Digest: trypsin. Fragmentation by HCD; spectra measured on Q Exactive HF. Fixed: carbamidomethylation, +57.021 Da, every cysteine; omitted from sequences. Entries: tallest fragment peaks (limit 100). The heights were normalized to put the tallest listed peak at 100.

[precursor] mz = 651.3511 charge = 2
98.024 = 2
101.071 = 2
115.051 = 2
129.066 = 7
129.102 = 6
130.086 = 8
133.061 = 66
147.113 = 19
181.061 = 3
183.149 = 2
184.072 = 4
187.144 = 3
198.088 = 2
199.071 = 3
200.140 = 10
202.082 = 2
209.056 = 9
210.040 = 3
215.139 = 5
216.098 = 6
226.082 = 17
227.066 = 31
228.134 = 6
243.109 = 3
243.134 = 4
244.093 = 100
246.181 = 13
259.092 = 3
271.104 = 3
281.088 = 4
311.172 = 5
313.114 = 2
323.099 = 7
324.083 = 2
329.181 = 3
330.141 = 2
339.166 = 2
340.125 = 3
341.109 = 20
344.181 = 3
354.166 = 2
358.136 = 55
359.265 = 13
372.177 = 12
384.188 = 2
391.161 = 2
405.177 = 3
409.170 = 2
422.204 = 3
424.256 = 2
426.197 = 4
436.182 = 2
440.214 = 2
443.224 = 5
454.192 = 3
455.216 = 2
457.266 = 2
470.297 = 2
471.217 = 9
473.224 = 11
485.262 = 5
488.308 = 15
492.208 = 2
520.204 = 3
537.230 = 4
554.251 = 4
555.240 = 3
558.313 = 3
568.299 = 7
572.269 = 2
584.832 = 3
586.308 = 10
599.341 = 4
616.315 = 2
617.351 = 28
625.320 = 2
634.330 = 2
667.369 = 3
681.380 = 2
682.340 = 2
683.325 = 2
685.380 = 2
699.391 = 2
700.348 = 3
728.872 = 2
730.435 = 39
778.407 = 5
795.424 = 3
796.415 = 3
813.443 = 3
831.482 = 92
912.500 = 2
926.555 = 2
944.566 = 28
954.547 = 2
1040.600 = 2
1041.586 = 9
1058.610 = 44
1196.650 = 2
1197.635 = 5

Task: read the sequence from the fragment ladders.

Precursor record: m/z 651.3511 | charge 2+ | neutral mass 1300.688 Da.

y series, read from the C-terminus, starting from water plus a proton (19.018):
y1 147.113: +128.095 = K
y2 246.181: +99.068 = V
y3 359.265: +113.084 = L/I
y4 488.308: +129.043 = E
y5 617.351: +129.043 = E
y6 730.435: +113.084 = L/I
y7 831.482: +101.047 = T
y8 944.566: +113.084 = L/I
y9 1058.610: +114.044 = N
MH+ exceeds the last y ion by 243.08, corresponding to a gap that could be D + Q, or E + N, or G + W

b ladder from the N-terminus, baseline proton = 1.007:
b2 244.093: +243.086 = a gap that could be D + Q, or E + N, or G + W
b3 358.136: +114.043 = N
b4 471.217: +113.081 = L/I
b5 572.269: +101.052 = T

Reading, N- to C-terminus: (243.086 Da)NLTLEELVK (unresolved stretches are given as masses). L stands for leucine or isoleucine, which have the same mass.

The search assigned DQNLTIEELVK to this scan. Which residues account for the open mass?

The gap of 243.086 is DQ, calculated 243.086.
Peptide mass: 1300.687 Da (calculated).

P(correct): 99%
Peaks accounted for:
- 101.071: immonium Q
- 129.102: y1-H2O
- 130.086: y1-NH3
- 147.113: y1
- 187.144: internal LT-CO
- 200.140: internal NL-CO
- 215.139: internal LT
- 216.098: a2
- 226.082: b2-H2O
- 227.066: b2-NH3
- 228.134: internal NL
- 243.109: internal QN
- 243.134: internal IE
- 244.093: b2
- 246.181: y2
- 259.092: internal EE
- 311.172: internal NLT-H2O
- 329.181: internal NLT
- 330.141: a3
- 340.125: b3-H2O
- 341.109: b3-NH3
- 344.181: internal TIE
- 354.166: internal IEE-H2O
- 358.136: b3
- 359.265: y3
- 372.177: internal IEE
- 443.224: a4
- 454.192: b4-NH3
- 457.266: internal LTIE
- 470.297: y4-H2O
- 471.217: b4
- 473.224: internal TIEE
- 485.262: internal IEEL
- 488.308: y4
- 555.240: b5-NH3
- 572.269: b5
- 584.832: y10-H2O++
- 599.341: y5-H2O
- 617.351: y5
- 730.435: y6
- 831.482: y7
- 926.555: y8-H2O
- 944.566: y8
- 1040.600: y9-H2O
- 1041.586: y9-NH3
- 1058.610: y9